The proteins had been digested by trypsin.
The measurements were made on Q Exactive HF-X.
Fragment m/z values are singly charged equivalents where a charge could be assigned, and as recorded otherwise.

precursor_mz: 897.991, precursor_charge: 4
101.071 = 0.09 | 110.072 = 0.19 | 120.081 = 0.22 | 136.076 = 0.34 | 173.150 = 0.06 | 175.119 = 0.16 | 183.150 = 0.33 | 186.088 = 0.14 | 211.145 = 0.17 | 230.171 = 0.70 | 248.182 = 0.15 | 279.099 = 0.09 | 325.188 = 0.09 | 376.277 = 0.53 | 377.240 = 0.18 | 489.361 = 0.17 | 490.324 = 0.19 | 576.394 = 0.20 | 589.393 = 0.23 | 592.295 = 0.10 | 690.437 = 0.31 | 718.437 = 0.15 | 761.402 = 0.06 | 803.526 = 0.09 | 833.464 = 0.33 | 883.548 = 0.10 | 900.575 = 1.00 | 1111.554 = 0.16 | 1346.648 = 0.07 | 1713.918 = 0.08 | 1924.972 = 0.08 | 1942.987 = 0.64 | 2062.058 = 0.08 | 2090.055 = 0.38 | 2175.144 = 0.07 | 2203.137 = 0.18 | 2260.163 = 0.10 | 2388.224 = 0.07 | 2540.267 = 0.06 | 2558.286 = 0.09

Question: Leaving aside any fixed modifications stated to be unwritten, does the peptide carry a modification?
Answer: Yes, this peptide has a TMT 6/10/11-plex tag on the N-terminus, a TMT 6/10/11-plex tag on K11 and a TMT 6/10/11-plex tag on K26.

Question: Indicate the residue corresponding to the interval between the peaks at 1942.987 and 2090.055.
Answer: A difference of 147.068 is observed; it matches phenylalanine (F), residue mass 147.068.

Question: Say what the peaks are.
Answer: 376.277 [y1 +K[TMT6plex]], 489.361 [y2 +L], 576.394 [y3 +S], 690.437 [y4 +N], 803.526 [y5 +L], 900.575 [y6 +P], 377.240 [b1 +[TMT6plex]-F], 490.324 [b2 +L], 589.393 [b3 +V], 718.437 [b4 +E], 833.464 [b5 +D], 1111.554 [b7 +YD], 1713.918 [b11], 1942.987 [b13 +ND], 2090.055 [b14 +F], 2203.137 [b15 +I], 2260.163 [b16 +G], 2388.224 [b17 +Q], 883.548 [y6-NH3], 1924.972 [b13-H2O], 2558.286 [b19-H2O], 2062.058 [a14], 2175.144 [a15], 183.150 [IP-CO internal], 186.088 [GQ internal], 211.145 [IP internal], 279.099 [DY internal], 325.188 [PLN internal], 101.071 [Q immonium], 120.081 [F immonium], 136.076 [Y immonium], 230.171 [intact tag]

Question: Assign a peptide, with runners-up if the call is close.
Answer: [TMT6plex]-FLVEDYDASSK[TMT6plex]NDFIGQSTIPLNSLK[TMT6plex]
Probability correct: 99%

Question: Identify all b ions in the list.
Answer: b1, b2, b3, b4, b5, b7, b11, b13, b14, b15, b16 and b17.